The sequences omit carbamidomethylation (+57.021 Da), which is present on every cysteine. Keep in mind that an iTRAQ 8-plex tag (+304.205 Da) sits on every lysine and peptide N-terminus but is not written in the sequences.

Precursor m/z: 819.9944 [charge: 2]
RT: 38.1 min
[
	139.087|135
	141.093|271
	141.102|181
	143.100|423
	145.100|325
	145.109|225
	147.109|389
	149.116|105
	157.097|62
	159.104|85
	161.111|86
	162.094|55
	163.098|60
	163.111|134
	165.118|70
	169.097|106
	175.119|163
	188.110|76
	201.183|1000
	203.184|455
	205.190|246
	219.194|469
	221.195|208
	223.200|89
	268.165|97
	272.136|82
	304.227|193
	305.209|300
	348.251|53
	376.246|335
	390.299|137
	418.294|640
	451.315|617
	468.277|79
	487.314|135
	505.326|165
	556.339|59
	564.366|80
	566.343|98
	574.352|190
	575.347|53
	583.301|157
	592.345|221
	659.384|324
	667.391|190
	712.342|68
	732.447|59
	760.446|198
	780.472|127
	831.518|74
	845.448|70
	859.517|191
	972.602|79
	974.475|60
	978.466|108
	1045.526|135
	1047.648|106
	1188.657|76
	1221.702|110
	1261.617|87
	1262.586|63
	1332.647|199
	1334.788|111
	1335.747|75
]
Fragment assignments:
451.315 → y1
566.343 → y2
667.391 → y3
780.472 → y4
1221.702 → y9
418.294 → b1
505.326 → b2
760.446 → b5
859.517 → b6
972.602 → b7
1188.657 → b9
487.314 → b2-H2O
574.352 → b3-H2O
390.299 → a1
564.366 → a3
831.518 → a6
268.165 → int(PAV)
305.209 → whole tag
First choice: LSSPAVITDK (99%)
Formula: C59[13C]14H127N17[15N]2O22; Theoretical neutral mass: 1637.9813 Da; Bond coverage: 7 of 9; Protein: Plasminogen (PLG, P00747); Organism: Homo sapiens; Neutral mass: 1637.974 Da; Order not fixed by the main ion series: S3-A5
Probably co-isolated: ATDAEADVASLNR, 2+, precursor 818.92. Ions: y1 175.119, y6 659.384, y8 845.448, b7 978.466, y10 1045.526

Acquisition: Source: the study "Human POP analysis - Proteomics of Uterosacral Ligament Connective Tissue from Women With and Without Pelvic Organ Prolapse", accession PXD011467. The sample was obtained from Homo sapiens. The enzyme used for digestion was trypsin. The mass spectrometer was Q Exactive.